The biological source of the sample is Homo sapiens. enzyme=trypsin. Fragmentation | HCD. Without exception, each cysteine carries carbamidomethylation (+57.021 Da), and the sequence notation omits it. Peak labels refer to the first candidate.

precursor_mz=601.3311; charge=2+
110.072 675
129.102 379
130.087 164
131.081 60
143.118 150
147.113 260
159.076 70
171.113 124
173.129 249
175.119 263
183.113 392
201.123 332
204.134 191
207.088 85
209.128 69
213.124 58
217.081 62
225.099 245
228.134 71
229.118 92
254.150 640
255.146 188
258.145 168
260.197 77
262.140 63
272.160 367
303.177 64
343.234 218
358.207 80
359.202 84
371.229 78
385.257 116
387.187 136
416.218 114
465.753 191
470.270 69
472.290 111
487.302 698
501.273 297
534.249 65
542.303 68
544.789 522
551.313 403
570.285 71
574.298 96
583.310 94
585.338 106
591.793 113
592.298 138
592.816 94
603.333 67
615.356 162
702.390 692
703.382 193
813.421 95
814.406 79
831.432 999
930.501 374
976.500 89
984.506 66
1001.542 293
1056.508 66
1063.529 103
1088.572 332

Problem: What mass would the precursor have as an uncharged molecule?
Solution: With 1.00728 as the proton mass, (m/z − 1.00728) × 2 = 1200.648 Da.

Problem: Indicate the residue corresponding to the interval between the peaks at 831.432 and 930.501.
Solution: The gap is 99.069, which matches valine (V), residue mass 99.068.

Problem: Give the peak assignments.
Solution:
147.113	y(1) +K
487.302	y(4) +PSR
615.356	y(5) +Q
702.390	y(6) +S
831.432	y(7) +E
416.218	y(7)²⁺
930.501	y(8) +V
465.753	y(8)²⁺
1001.542	y(9) +A
501.273	y(9)²⁺
1088.572	y(10) +S
544.789	y(10)²⁺
201.123	b(2) +IS
272.160	b(3) +A
371.229	b(4) +V
129.102	y(1)-H2O
130.087	y(1)-NH3
470.270	y(4)-NH3
813.421	y(7)-H2O
814.406	y(7)-NH3
984.506	y(9)-NH3
183.113	b(2)-H2O
254.150	b(3)-H2O
173.129	a(2)
343.234	a(4)
592.816	p-NH3²⁺
131.081	int. SA-CO
143.118	int. AV-CO
159.076	int. SA
171.113	int. AV
217.081	int. ES
229.118	int. VE
258.145	int. SAV
387.187	int. SAVE

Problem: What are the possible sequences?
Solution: ISAVESQPSRK [0.99]

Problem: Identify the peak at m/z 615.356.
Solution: m/z 615.356 is assigned as y(5), that is, the last 5 residues (QPSRK), charge 1+.

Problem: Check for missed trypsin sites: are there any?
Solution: Missed sites: 1, after R10.

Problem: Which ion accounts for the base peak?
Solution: The ion y(7) accounts for m/z 831.432: the last 7 residues (ESQPSRK), charge 1+.

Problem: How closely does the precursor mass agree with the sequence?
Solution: The theoretical value, m/z 601.3304, yields a relative error of +1.2 ppm.